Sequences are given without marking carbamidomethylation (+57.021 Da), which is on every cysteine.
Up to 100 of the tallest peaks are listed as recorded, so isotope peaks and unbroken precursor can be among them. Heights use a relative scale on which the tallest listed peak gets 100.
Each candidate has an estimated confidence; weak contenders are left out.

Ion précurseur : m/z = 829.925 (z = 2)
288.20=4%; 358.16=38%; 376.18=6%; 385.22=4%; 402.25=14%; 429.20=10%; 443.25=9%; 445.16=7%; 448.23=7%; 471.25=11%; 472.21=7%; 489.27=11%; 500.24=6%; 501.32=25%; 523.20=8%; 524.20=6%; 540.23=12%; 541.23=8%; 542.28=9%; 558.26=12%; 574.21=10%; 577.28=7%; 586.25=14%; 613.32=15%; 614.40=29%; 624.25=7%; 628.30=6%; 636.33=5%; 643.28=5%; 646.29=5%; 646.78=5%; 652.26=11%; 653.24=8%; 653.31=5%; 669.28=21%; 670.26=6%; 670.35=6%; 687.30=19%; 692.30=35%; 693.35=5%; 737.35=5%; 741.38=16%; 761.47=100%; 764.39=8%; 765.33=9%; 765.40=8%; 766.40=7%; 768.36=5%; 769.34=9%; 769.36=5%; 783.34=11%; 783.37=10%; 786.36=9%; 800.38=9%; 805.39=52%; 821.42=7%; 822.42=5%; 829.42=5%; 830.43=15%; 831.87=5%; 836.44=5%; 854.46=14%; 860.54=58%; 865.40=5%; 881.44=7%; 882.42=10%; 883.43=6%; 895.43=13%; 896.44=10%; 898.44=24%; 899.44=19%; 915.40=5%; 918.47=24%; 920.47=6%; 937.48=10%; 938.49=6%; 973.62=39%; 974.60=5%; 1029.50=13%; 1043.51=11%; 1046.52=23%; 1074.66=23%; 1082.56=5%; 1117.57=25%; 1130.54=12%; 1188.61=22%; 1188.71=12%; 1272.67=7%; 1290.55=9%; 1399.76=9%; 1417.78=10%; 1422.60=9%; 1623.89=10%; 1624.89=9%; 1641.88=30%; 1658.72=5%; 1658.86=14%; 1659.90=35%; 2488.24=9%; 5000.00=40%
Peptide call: LEDIAAQLLDECLR
ID confidence: 99%
Formula: C70H119N19O25S | Calculated monoisotopic mass: 1657.8345 Da | Share of listed intensity explained: 26% | Backbone bonds with an ion: 10 of 13 | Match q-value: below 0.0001 | Measured neutral mass: 1657.835 Da | Stretches of unproven order: L1-D3, L13-R14
Fragment matches: 805.39 [y6] | 358.16 [b3] | 692.30 [y5] | 1117.57 [y9] | 918.47 [y7] | 1046.52 [y8] | 1188.61 [y10] | 741.38 [b7] | 613.32 [b6] | 854.46 [b8] | 1029.50 [y8-NH3] | 471.25 [b4] | 429.20 [internal-EDIA] | 443.25 [a4] | 542.28 [b5] | 448.23 [y3] | 821.42 [p-NH3++] | 577.28 [y4] | 1082.56 [b10] | 836.44 [b8-H2O] | 288.20 [y2]

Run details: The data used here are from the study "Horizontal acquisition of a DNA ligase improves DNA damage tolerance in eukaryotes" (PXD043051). The sample was taken from Adineta vaga. Sample details: material: whole animal soluble protein extract. Enzyme used for proteolysis: trypsin. The spectra were recorded on timsTOF Pro.